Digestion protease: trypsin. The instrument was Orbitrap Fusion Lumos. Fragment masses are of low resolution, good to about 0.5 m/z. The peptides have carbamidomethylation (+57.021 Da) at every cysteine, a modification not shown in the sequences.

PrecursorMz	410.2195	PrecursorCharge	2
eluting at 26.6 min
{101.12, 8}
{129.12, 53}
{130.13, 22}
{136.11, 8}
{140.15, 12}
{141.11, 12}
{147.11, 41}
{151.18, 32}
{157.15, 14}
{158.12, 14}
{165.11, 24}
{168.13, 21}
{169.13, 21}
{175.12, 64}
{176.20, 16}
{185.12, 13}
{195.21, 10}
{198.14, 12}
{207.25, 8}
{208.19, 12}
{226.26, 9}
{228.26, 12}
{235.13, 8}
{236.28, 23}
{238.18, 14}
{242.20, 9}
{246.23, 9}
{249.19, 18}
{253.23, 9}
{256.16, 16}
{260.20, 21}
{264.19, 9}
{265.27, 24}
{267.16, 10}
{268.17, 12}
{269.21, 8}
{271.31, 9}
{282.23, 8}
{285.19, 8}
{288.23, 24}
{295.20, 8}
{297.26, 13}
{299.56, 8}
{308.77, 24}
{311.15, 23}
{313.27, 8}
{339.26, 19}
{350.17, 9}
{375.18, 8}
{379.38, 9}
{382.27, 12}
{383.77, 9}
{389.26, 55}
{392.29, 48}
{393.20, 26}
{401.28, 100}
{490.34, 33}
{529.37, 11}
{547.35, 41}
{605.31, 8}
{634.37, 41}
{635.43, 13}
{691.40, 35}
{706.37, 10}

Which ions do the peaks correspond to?
a1 = 101.12 | y1-H2O = 157.15 | b2-H2O = 168.13 | b2-NH3 = 169.13 | y1 = 175.12 | b3-NH3 = 256.16 | y2 = 288.23 | y3 = 389.26 | p-H2O²⁺ = 401.28 | y4 = 490.34 | y5-H2O = 529.37 | y5 = 547.35 | y6 = 634.37 | y6 13C = 635.43 | y7 = 691.40

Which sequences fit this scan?
QGSGTTIR - 99%

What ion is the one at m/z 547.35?
It is y5 at m/z 547.35: the last 5 residues (GTTIR), charge 1+.

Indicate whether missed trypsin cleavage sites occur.
It has none.